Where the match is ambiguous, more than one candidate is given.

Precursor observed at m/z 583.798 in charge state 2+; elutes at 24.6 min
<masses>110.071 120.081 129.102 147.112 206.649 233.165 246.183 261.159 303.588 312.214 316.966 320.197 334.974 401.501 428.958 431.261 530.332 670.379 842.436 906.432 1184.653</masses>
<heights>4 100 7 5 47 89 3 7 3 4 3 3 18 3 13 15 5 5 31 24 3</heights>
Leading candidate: FIGDGM(+15.99)VGQVK
Probability correct: 99%
Chemical formula: C51H83N13O16S
Monoisotopic mass: 1165.5801 Da
Backbone bonds with an ion: 5 of 10
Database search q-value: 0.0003
Protein's organism: Pyrococcus furiosus
Measured neutral mass: 1165.581 Da
Order not shown by the fragments: F1-I2, G3-M6, G8-Q9
Matched peaks: F immonium 120.081; y1-H2O 129.102; y1 147.112; a2 233.165; y2 246.183; b2 261.159; y4 431.261; y5 530.332; y9-CH4SO 842.436; y9 906.432

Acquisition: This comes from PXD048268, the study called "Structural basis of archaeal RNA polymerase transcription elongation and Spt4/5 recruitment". In terms of species, the sample is from Pyrococcus furiosus. Experimental condition: strain: HisOnly; material: His-tag affinity eluate from cell lysate; genotype: plasmid expressing 6xHis-tag only; treatment: pulldown bait: His-tag only (control); time: 12 hours growth; medium: half-strength SME with yeast extract, peptone, pyruvate; setting: 95 °C, anaerobic. Protease for the digest: trypsin. The peptides were measured on Q Exactive HF.